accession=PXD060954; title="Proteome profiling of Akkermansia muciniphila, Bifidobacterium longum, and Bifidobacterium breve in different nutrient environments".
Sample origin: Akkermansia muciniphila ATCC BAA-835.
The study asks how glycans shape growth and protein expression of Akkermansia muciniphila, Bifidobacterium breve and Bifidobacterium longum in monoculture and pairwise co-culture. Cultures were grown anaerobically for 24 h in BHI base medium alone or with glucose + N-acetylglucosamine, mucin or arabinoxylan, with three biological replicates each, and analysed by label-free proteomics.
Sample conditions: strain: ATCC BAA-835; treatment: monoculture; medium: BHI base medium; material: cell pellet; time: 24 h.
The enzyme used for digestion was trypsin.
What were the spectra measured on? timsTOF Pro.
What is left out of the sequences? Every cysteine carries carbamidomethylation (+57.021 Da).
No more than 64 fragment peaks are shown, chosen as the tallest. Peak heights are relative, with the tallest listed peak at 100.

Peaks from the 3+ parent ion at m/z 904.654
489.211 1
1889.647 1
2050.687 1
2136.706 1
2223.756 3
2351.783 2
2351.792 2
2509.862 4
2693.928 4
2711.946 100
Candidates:
  AMSAQSSCSCGGQCDKENCDCDGK, 0.60
Fragment assignments:
- 489.211: b5+
- 1889.647: y16+
- 2136.706: y18+
- 2223.756: y19+
- 2351.792: y20+
- 2509.862: y22+
- 2711.946: precursor+